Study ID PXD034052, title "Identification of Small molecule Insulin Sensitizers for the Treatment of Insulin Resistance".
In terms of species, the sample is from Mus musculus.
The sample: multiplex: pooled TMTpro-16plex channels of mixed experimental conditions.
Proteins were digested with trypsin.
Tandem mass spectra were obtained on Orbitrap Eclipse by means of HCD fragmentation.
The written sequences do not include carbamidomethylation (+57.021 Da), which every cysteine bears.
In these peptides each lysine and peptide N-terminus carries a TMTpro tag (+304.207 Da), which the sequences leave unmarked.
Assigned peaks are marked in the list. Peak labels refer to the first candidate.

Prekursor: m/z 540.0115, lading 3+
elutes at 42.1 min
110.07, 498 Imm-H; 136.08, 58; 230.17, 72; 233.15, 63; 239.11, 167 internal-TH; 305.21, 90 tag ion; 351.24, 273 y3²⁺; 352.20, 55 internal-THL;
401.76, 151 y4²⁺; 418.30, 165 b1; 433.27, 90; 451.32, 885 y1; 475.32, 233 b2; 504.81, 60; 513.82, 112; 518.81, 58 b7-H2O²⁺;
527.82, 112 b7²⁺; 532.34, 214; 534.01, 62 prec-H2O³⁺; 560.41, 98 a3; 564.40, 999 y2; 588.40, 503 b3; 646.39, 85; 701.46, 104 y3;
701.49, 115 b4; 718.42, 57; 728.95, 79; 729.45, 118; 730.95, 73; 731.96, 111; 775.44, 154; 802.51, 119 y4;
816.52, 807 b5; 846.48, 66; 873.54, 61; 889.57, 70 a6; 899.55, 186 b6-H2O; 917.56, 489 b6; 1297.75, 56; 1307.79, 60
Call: LGLLDTHLK (99%)
Modified residues: only the fixed ones; Chemical formula: C62[13C]14H130N14[15N]4O19; Calculated monoisotopic mass: 1617.0111 Da; Share of listed intensity explained: 80%; Protein match: Elongation factor 1-gamma (Eef1g, Q9D8N0); Protein positions: 139-147; Neutral mass: 1617.013 Da; Residues the ladder does not order: none